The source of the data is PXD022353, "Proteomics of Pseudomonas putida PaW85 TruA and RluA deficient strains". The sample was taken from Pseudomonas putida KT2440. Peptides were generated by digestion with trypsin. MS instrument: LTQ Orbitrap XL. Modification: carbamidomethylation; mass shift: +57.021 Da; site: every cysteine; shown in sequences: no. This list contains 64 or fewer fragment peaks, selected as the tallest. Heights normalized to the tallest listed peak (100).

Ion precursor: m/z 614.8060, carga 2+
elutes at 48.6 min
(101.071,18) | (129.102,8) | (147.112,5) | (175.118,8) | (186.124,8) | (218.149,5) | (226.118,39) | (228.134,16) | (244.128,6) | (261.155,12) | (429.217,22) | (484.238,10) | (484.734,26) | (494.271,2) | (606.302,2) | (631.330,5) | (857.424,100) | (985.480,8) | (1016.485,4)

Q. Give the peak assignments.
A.
m/z 175.12: y1
m/z 494.27: y4
m/z 631.33: y5
m/z 857.42: y7
m/z 429.22: y7^2+
m/z 985.48: y8
m/z 244.13: b3
m/z 484.24: y8-18^2+
m/z 484.73: y8-17^2+
m/z 226.12: b3-18
m/z 228.13: int. VQ
m/z 101.07: immonium Q

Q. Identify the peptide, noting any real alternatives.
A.
- GSVQPEHTFAR, 0.99

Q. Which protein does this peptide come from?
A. Isocitrate lyase (aceA, Q88FI0), residues 39 to 49.